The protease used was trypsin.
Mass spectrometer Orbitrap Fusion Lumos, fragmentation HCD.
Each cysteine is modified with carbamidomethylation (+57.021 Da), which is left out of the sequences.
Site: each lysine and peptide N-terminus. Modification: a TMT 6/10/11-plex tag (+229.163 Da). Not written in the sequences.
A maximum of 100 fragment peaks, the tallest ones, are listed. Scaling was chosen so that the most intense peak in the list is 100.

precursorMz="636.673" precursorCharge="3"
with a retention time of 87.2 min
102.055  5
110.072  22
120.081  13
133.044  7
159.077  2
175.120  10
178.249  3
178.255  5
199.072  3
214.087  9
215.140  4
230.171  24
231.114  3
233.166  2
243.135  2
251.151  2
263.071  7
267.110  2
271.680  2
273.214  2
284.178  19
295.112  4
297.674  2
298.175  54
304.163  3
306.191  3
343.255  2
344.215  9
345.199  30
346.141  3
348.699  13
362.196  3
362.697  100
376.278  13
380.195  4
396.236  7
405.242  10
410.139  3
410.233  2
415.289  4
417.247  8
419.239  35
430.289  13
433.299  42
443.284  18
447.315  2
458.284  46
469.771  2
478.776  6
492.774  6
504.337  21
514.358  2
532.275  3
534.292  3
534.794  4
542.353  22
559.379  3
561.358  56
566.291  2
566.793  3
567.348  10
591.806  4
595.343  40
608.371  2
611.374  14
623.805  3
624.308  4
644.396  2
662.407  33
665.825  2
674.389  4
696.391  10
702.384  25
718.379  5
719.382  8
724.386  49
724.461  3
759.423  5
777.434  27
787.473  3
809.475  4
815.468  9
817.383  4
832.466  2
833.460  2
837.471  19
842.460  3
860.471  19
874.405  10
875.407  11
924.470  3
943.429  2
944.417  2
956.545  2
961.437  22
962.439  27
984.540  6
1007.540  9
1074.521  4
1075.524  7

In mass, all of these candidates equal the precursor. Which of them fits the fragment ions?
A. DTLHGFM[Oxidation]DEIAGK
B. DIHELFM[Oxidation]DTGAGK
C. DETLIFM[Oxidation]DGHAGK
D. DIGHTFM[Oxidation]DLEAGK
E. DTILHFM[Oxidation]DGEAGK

DIHELFM[Oxidation]DTGAGK, option B.

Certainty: 99%
Matched peaks: 102.055 = immonium E, 110.072 = immonium H, 120.081 = immonium F, 159.077 = internal TG, 215.140 = internal EL-CO, 230.171 = intact tag, 243.135 = internal EL, 251.151 = internal IH, 263.071 = internal M[Oxidation]D, 267.110 = internal HE, 295.112 = internal FM[Oxidation], 298.175 = b3²⁺, 345.199 = b1, 362.697 = b4²⁺, 376.278 = y1, 380.195 = internal IHE, 410.139 = internal FM[Oxidation]D, 410.233 = b5-H2O²⁺, 415.289 = y2-H2O, 419.239 = b5²⁺, 430.289 = a2, 433.299 = y2, 458.284 = b2, 492.774 = b6²⁺, 504.337 = y3, 561.358 = y4, 566.291 = b7²⁺, 567.348 = a3, 595.343 = b3, 623.805 = b8²⁺, 624.308 = b8²⁺ iso1, 644.396 = y5-H2O, 662.407 = y5, 696.391 = a4, 724.386 = b4, 759.423 = y6-H2O, 777.434 = y6, 809.475 = a5, 837.471 = b5, 860.471 = y7-CH4SO, 924.470 = y7, 956.545 = a6, 984.540 = b6, 1007.540 = y8-CH4SO